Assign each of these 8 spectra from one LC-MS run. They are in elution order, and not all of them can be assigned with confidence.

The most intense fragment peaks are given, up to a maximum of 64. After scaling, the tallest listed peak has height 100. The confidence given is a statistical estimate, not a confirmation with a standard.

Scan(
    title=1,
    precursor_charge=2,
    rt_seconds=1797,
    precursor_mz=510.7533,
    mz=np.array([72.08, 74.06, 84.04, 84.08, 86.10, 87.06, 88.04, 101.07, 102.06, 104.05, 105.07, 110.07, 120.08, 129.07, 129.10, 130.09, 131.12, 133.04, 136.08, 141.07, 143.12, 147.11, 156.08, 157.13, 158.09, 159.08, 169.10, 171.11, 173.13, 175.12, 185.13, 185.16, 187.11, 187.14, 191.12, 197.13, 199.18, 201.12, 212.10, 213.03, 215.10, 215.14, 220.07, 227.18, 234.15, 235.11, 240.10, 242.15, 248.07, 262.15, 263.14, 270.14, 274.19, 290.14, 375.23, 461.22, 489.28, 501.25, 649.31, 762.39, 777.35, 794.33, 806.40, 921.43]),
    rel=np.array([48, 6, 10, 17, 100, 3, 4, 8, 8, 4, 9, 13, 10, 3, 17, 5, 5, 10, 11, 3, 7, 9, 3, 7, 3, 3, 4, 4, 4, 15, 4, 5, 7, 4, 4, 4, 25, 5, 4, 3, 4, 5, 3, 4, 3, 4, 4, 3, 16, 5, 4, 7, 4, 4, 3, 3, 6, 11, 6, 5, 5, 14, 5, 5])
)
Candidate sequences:
  QELC[Carbamidomethyl]NLSR selected as M+1, 0.95
Chemical formula: C40H70N14O15S
Backbone bonds with an ion: 6 of 7
Order taken from the database: Q1-E2
Ions assigned:
immonium E-H2O 84.04
immonium L/I 86.10
immonium N 87.06
a1 101.07
immonium E 102.06
immonium C(cam) 133.04
y1-NH3 158.09
y1 175.12
b2-H2O 240.10
y2 262.15
y3 375.23
y4 489.28
p-H2O^2+ 501.25
y5 649.31
y6 762.39

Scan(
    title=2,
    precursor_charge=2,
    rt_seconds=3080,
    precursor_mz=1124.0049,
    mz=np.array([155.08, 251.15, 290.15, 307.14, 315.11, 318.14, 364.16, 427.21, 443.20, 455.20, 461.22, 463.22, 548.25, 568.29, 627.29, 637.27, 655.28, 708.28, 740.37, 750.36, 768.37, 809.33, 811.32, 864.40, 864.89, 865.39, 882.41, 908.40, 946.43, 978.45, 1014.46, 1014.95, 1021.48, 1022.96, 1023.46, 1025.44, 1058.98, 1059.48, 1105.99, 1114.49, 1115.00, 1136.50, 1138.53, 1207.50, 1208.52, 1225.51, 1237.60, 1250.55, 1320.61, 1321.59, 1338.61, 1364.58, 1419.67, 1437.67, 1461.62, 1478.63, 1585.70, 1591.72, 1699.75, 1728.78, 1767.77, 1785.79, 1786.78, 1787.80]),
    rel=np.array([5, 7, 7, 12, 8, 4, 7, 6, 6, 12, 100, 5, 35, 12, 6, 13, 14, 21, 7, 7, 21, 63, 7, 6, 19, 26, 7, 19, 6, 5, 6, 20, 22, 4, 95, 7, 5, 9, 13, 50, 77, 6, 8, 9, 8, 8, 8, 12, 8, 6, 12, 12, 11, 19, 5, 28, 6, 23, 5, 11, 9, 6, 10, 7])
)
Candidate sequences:
  EAPGYHLNNNDLVTC[Carbamidomethyl]SPGC[Carbamidomethyl]K selected as M+1, 0.99
Chemical formula: C93H144N28O33S2
Backbone bonds with an ion: 17 of 19
Order taken from the database: P3-G4, C19-K20
Ions assigned:
int(PG) 155.08
int(HL) 251.15
y2 307.14
int(PGC[Carbamidomethyl]) 315.11
int(PGY) 318.14
y3 364.16
y4-H2O 443.20
int(PGYH) 455.20
y4 461.22
y5 548.25
int(PGYHL) 568.29
a6 627.29
b6-H2O 637.27
b6 655.28
y6 708.28
a7 740.37
b7-H2O 750.36
b7 768.37
y7 809.33
b8-H2O 864.40
y15^2+ 864.89
y15^2+ M+1 865.39
b8 882.41
y8 908.40
y16^2+ 946.43
b9-H2O 978.45
y18-H2O^2+ 1014.46
y18-NH3^2+ 1014.95
y9 1021.48
y18^2+ 1023.46
y19^2+ 1058.98
y19^2+ M+1 1059.48
p-H2O^2+ 1114.49
p-NH3^2+ 1115.00
y10 1136.50
b11-H2O 1207.50
b11 1225.51
y11 1250.55
b12 1338.61
y12 1364.58
b13-H2O 1419.67
b13 1437.67
y13-NH3 1461.62
y13 1478.63
y14 1591.72
y15 1728.78
b16-H2O 1767.77
b16 1785.79

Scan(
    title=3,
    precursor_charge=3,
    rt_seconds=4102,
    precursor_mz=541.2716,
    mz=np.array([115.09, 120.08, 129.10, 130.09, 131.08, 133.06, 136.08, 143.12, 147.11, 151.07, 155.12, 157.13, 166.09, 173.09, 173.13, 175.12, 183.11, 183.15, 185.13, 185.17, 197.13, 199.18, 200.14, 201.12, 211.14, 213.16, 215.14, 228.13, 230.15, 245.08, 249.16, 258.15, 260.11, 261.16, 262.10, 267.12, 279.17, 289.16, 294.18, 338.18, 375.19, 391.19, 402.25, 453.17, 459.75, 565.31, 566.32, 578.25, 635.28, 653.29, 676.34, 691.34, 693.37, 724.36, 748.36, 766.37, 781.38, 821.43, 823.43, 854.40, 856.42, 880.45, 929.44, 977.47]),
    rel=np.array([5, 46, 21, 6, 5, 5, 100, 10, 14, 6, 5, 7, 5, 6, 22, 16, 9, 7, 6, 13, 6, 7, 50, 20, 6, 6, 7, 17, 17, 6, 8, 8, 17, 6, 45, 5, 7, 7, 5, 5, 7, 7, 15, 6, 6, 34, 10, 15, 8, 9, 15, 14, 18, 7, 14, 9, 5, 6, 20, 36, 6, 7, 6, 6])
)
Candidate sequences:
  EEH[Carbamidomethyl]ISLYQYLNR, 0.35
  [Carbamidomethyl]-EEHISLYQYLNR, 0.20
  EE[Carbamidomethyl]HISLYQYLNR, 0.10
  E[Carbamidomethyl]EHISLYQYLNR, 0.10
The fragments leave the site open.
Ions assigned for the leading candidate:
immonium Y 136.08
y1 175.12
y2 289.16
int(YLN) 391.19
y3 402.25
b3 453.17
y4 565.31
b5-H2O 635.28
b5 653.29
y5-NH3 676.34
y5 693.37
b6-H2O 748.36
b6 766.37
y6 856.42
b7 929.44

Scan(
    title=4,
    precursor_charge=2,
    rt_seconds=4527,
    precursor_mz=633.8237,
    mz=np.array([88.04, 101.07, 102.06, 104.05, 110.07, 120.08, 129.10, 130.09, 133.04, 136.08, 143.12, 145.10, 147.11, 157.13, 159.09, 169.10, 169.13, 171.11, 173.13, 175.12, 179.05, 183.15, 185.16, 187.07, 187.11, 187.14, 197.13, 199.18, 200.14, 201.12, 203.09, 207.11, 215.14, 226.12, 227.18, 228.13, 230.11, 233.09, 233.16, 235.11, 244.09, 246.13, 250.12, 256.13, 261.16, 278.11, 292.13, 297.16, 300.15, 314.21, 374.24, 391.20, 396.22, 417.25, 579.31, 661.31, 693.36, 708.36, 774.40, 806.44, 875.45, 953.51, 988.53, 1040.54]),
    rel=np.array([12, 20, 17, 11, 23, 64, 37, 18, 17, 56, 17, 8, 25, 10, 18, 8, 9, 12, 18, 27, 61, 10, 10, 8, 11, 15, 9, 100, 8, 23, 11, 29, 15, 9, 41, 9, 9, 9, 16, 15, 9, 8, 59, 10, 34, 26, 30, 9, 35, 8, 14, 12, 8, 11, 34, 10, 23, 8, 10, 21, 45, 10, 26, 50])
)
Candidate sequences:
  NYITLEDLER selected as M+1, 0.99
Chemical formula: C55H88N14O20
Backbone bonds with an ion: 6 of 9
Order taken from the database: N1-Y2, E6-D7, L8-E9
Ions assigned:
immonium D 88.04
immonium E 102.06
immonium Y 136.08
y1 175.12
a2 250.12
b2 278.11
b3 391.20
y3 417.25
y5 661.31
y6 774.40
y7 875.45
y8 988.53

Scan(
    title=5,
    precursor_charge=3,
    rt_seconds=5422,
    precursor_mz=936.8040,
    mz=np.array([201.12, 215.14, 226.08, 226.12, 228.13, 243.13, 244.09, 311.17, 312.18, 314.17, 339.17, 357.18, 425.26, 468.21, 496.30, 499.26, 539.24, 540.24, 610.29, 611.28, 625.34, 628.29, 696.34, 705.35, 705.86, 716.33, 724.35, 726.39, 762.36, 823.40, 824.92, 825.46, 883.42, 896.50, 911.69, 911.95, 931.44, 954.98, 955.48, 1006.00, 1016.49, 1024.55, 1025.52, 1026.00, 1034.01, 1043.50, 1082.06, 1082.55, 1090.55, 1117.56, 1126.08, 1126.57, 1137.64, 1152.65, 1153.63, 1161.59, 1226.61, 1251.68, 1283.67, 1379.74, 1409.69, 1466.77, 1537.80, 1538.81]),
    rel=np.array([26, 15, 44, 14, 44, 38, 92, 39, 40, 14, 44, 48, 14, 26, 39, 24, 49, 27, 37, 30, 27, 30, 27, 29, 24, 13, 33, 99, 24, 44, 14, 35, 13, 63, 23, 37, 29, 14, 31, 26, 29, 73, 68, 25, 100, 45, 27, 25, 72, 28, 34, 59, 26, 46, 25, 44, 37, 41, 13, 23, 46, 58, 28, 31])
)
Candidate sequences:
  ENLEAALGTQDQASQNLQAVTEALHR selected as M+1, 0.99
Chemical formula: C116H191N37O44
Backbone bonds with an ion: 20 of 25
Order taken from the database: E1-N2, G8-T9, Q10-Q12, H25-R26
Ions assigned:
int(VT) 201.12
int(LE-CO) 215.14
b2-H2O 226.08
int(NL) 228.13
int(LE) 243.13
b2 244.09
y2 312.18
int(LEA) 314.17
b3-H2O 339.17
b3 357.18
y3 425.26
b4-H2O 468.21
y4 496.30
b5-H2O 539.24
b6-H2O 610.29
y5 625.34
b6 628.29
b7-NH3 724.35
y6 726.39
y15-NH3^2+ 824.92
y7 825.46
y8 896.50
y17^2+ 954.98
y17^2+ M+1 955.48
y9 1024.55
y19^2+ 1034.01
y20^2+ 1090.55
y21-NH3^2+ 1117.56
y21^2+ 1126.08
y21^2+ M+1 1126.57
y10 1137.64
y22^2+ 1161.59
y11 1251.68
y12 1379.74
y13 1466.77
y14 1537.80
y14 M+1 1538.81

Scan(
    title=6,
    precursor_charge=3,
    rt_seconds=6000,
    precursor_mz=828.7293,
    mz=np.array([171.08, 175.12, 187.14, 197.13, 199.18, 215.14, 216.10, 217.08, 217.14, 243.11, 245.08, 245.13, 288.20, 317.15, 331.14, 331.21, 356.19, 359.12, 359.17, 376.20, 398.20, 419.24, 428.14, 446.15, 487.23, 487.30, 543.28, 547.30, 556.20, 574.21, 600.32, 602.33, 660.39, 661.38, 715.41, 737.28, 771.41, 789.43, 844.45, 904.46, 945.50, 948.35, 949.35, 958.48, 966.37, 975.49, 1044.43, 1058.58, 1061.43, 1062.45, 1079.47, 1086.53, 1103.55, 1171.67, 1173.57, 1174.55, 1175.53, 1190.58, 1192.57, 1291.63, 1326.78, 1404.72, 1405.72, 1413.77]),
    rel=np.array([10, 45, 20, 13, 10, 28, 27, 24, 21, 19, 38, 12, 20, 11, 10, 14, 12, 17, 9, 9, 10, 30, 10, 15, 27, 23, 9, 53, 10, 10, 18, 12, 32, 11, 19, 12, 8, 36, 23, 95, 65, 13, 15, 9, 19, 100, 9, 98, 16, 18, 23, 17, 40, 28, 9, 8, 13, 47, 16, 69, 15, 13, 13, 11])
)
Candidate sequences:
  DENSQYQTLITSQADEIQMLR selected as M+1, 0.99
Chemical formula: C103H167N29O40S
Backbone bonds with an ion: 18 of 20
Order taken from the database: D1-E2, Q7-T8
Ions assigned:
y1 175.12
int(TL-CO) 187.14
int(TL-H2O) 197.13
int(TL) 215.14
int(SQ) 216.10
a2 217.08
int(ML-CO) 217.14
b2 245.08
int(ML) 245.13
y2 288.20
int(TSQ) 317.15
b3 359.12
y3 419.24
b4-H2O 428.14
b4 446.15
y9-H2O^2+ 543.28
y4 547.30
b5-H2O 556.20
b5 574.21
y5 660.39
b6 737.28
y6-H2O 771.41
y6 789.43
y7 904.46
b8-NH3 949.35
b8 966.37
y8 975.49
b9-NH3 1062.45
b9 1079.47
y9-NH3 1086.53
y9 1103.55
b10-NH3 1175.53
y10 1190.58
y11 1291.63
y12 1404.72
y12 M+1 1405.72

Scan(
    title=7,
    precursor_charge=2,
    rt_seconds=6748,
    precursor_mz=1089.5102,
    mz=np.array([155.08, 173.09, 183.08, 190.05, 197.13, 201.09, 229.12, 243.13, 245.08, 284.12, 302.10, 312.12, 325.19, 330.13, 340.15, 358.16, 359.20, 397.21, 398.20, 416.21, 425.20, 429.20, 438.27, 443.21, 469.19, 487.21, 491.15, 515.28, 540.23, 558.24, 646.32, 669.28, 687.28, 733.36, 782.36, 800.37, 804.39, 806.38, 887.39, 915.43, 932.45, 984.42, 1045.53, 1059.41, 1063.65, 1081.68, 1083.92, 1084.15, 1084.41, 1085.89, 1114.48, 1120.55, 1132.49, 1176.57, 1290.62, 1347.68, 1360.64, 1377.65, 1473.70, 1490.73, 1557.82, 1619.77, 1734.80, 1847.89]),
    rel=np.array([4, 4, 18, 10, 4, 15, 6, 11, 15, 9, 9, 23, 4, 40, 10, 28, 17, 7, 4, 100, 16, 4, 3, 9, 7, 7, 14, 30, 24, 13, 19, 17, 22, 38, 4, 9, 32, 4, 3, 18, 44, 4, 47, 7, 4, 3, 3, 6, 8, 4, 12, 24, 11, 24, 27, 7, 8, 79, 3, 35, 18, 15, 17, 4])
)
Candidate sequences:
  EAELDELSNMIQASMVGPDK selected as M+1, 0.99
Chemical formula: C90H149N23O35S2
Backbone bonds with an ion: 16 of 19
Order taken from the database: E1-A2, P18-K20
Ions assigned:
int(GP) 155.08
a2 173.09
b2-H2O 183.08
b2 201.09
int(LD) 229.12
int(EL) 243.13
int(DE) 245.08
b3-H2O 312.12
b3 330.13
int(ELD-H2O) 340.15
int(ELD) 358.16
y3 359.20
y4-H2O 398.20
y4 416.21
b4-H2O 425.20
int(AELD) 429.20
b4 443.21
int(ELDE) 487.21
y5 515.28
b5-H2O 540.23
b5 558.24
y6 646.32
b6-H2O 669.28
b6 687.28
y7 733.36
b7-H2O 782.36
b7 800.37
y8 804.39
b8 887.39
y9-NH3 915.43
y9 932.45
b9-NH3 984.42
y10 1045.53
b10-H2O 1114.48
b10 1132.49
y11 1176.57
y12 1290.62
y13 1377.65
y14-NH3 1473.70
y14 1490.73
y15 1619.77
y16 1734.80
y17 1847.89

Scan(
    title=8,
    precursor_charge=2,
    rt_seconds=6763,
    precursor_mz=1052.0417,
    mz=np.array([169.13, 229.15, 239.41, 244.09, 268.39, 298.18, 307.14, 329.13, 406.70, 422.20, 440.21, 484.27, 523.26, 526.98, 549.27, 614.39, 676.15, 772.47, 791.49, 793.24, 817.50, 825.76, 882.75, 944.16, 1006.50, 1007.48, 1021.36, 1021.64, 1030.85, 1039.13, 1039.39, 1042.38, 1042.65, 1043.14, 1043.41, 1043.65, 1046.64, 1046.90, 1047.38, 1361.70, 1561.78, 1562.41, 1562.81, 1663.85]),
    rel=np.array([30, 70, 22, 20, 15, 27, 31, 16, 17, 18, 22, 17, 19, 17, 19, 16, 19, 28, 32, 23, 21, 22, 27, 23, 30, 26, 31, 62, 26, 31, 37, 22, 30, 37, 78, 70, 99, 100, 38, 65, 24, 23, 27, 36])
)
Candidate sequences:
  ENPVTSIELLTNLEELC[Carbamidomethyl]K selected as M+1, 0.85
Chemical formula: C90H152N22O33S
Backbone bonds with an ion: 5 of 17
Order taken from the database: E1-N2, P3-V4, T5-I7, E8-E14, E15-L16, C17-K18
Ions assigned:
b2 244.09
y2 307.14
b4-H2O 422.20
b4 440.21
b5-H2O 523.26
y4 549.27
y11 1361.70

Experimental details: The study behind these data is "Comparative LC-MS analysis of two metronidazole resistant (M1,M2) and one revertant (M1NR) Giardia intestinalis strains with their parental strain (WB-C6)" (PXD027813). Biological source: Giardia lamblia ATCC 50803. Proteomic comparison of two UV-mutagenesis-derived, in vitro selected metronidazole-resistant Giardia intestinalis lines (M1, M2) and a spontaneous sensitive revertant (M1NR) with their parental line WB-C6, to find changes underlying metronidazole resistance. Four replicates per line were grown without metronidazole; M1 was also grown with 20 µM metronidazole. Recorded for this sample: material: trophozoite cells; medium: TYI-S-33; strain: WB-C6; genotype: parental, metronidazole sensitive. Peptides were generated by digestion with trypsin. The measurements used Q Exactive Plus as the mass spectrometer and HCD for fragmentation.